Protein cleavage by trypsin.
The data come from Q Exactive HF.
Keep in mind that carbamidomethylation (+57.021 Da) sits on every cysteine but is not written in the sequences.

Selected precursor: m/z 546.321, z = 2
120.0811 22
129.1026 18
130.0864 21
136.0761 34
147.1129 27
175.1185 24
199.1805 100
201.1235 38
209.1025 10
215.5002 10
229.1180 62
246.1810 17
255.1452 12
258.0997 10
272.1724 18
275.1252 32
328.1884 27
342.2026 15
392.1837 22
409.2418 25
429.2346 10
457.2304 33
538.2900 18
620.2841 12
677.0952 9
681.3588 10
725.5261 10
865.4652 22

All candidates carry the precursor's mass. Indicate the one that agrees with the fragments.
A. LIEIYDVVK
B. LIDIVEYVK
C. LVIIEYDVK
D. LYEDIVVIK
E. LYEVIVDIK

LIDIVEYVK, candidate B. Matching the b and y ions to the spectrum gives 3 for A, 6 for B, 2 for C, 1 for D and 1 for E.

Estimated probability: 99%
Ions assigned: y1-H2O at 129.1026, y1-NH3 at 130.0864, Imm-Y at 136.0761, y1 at 147.1129, a2 at 199.1805, ID-CO internal at 201.1235, ID internal at 229.1180, y2 at 246.1810, DIV internal at 328.1884, b3 at 342.2026, VEY internal at 392.1837, y3 at 409.2418, DIVE internal at 457.2304, y4 at 538.2900, y7 at 865.4652